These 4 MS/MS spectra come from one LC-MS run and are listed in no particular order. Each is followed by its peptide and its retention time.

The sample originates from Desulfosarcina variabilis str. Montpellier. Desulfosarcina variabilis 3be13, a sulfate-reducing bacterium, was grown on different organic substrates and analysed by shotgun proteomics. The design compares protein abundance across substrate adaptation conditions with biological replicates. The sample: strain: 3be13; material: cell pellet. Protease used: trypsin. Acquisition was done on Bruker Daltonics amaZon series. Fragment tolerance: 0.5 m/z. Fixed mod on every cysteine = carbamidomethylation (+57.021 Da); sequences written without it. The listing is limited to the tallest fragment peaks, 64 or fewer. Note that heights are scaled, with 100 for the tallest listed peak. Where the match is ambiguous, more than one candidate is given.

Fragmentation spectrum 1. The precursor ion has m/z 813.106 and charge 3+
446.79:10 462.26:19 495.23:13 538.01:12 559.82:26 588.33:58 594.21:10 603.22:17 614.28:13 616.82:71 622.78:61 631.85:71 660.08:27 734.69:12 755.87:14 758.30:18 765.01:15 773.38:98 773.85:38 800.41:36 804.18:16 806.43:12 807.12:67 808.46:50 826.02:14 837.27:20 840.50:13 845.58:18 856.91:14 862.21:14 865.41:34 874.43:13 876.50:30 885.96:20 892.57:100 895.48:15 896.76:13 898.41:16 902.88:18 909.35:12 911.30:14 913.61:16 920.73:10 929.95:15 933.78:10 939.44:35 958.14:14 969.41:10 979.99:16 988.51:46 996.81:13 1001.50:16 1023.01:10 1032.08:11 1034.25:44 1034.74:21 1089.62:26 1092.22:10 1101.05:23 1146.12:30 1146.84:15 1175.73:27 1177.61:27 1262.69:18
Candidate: HATPLLDQLESGPWPSFVSDLK
Assignment confidence: 99%
Annotated peaks:
462.26 → y4
892.57 → y8
1175.73 → y10
588.33 → y10 2+
616.82 → y11 2+
845.58 → y15 2+
902.88 → y16 2+
876.50 → b8
559.82 → b10 2+
1262.69 → b12
631.85 → b12 2+
773.38 → b14 2+
865.41 → b16 2+
939.44 → b17 2+
988.51 → b18 2+
1032.08 → b19 2+
1089.62 → b20 2+
1146.12 → b21 2+
807.12 → precursor-H2O 3+
Eluted at 200.9 min

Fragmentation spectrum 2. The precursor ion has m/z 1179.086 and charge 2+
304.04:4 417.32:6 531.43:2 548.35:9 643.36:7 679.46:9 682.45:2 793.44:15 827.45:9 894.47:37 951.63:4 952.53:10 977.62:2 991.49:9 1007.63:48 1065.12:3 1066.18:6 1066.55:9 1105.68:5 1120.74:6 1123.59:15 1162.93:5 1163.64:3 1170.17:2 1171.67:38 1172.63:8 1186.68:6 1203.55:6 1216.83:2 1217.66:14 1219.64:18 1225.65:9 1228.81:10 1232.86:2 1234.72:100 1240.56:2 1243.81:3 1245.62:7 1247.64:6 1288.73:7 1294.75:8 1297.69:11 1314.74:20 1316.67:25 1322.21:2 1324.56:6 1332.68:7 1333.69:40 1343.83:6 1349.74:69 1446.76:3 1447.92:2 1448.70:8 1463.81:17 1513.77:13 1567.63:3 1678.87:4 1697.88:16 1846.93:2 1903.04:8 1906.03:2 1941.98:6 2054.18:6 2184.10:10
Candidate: IDNLGFGQYDNIITNMMLER
Assignment confidence: 99%
Annotated peaks:
417.32 → y3
548.35 → y4
679.46 → y5
793.44 → y6
894.47 → y7
1007.63 → y8
1120.74 → y9
1234.72 → y10
1349.74 → y11
1697.88 → y14
951.63 → y16 2+
1065.12 → y18 2+
1123.59 → b10
1463.81 → b13
1678.87 → b15
2054.18 → b18
531.43 → y4-NH3
1216.83 → y10-H2O
1217.66 → y10-NH3
643.36 → b6-NH3
827.45 → b8-H2O
991.49 → b9-NH3
1105.68 → b10-H2O
1219.64 → b11-H2O
1333.69 → b12-NH3
1446.76 → b13-NH3
1170.17 → precursor-H2O 2+
1447.92 → b13-NH3 M+1
Eluted at 200.2 min

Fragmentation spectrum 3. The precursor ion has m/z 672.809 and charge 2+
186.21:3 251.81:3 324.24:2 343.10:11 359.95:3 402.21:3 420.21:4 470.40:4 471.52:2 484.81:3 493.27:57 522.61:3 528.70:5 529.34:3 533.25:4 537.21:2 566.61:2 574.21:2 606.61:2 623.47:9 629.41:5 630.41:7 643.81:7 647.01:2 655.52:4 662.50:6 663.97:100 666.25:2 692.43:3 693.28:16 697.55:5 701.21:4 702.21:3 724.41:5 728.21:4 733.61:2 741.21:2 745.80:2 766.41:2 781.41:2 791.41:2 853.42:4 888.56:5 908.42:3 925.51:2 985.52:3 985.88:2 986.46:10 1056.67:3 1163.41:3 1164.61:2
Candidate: QCAPPEEIESGK
Assignment confidence: 99%
Annotated peaks:
420.21 → y4
533.25 → y5
662.50 → y6
791.41 → y7
888.56 → y8
985.52 → y9
493.27 → y9 2+
1056.67 → y10
359.95 → b3
925.51 → b8
186.21 → y2-H2O
402.21 → y4-H2O
343.10 → b3-NH3
537.21 → b5-NH3
666.25 → b6-NH3
908.42 → b8-NH3
663.97 → precursor-H2O 2+
Eluted at 46.2 min

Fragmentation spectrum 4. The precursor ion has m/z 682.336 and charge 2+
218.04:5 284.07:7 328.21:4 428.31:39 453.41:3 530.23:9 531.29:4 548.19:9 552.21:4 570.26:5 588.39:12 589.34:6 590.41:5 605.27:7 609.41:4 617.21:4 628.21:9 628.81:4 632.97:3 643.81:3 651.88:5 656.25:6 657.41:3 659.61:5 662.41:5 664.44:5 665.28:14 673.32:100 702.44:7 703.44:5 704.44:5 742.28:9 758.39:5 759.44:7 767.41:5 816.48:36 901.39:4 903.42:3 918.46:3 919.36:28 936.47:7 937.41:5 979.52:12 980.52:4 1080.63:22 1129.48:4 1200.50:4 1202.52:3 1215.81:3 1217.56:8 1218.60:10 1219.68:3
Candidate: GPETYNNCPIAK
Assignment confidence: 99%
Annotated peaks:
428.31 → y4
588.39 → y5
702.44 → y6
816.48 → y7
979.52 → y8
1080.63 → y9
284.07 → b3
548.19 → b5
662.41 → b6
936.47 → b8
1217.56 → b11
530.23 → b5-H2O
758.39 → b7-H2O
759.44 → b7-NH3
918.46 → b8-H2O
919.36 → b8-NH3
1129.48 → b10-NH3
1200.50 → b11-NH3
673.32 → precursor-H2O 2+
589.34 → y5 M+1
937.41 → b8 M+1
980.52 → y8 M+1
Eluted at 50.7 min